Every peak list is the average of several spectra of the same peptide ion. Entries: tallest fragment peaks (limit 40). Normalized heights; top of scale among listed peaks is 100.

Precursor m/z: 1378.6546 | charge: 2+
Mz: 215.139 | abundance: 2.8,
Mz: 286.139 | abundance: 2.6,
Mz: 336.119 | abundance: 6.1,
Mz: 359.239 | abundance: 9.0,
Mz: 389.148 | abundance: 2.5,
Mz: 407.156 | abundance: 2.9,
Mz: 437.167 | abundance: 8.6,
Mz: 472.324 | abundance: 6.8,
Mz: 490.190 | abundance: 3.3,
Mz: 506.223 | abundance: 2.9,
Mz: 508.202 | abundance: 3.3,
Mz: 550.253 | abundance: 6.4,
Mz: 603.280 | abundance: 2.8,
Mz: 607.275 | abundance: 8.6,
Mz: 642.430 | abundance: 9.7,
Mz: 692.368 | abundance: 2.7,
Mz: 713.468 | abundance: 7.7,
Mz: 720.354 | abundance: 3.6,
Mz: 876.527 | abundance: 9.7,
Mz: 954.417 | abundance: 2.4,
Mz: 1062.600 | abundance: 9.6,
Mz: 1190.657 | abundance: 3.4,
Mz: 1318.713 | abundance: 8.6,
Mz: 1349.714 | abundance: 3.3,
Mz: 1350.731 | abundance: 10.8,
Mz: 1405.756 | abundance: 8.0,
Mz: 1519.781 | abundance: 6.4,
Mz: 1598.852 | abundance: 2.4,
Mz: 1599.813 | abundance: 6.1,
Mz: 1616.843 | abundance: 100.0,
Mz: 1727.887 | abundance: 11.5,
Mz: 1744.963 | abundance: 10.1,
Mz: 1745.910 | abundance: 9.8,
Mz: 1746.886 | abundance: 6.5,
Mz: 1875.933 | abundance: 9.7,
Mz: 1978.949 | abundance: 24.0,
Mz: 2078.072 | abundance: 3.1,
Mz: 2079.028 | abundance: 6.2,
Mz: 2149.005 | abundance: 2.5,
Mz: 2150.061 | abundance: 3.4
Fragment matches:
y3 359.239
y4 472.324
y6 642.430
y7 713.468
y8 876.527
y10 1062.600
y11 1190.657
y13 1318.713
y14 1405.756
y15 1519.781
y16 1616.843
y17 1745.910
b2 215.139
b5 550.253
b7 720.354
y16-H2O 1598.852
y16-NH3 1599.813
y17-H2O 1727.887
b6-H2O 603.280
a7 692.368
DAV internal 286.139
GYD internal 336.119
GYDA internal 407.156
TGYD internal 437.167
y17 13C 1746.886
Suggested sequence: LTGYDAVC[Carbamidomethyl]MQ[Deamidated]PNSGAQGEYAGLLAIR
ID confidence: 0.99
Modified residues: carbamidomethylation on C8 and deamidation on Q10
Monoisotopic mass: 2755.2946 Da
Bonds covered: 15 of 25

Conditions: Organism(s): Escherichia coli. MS/MS fragmentation: HCD.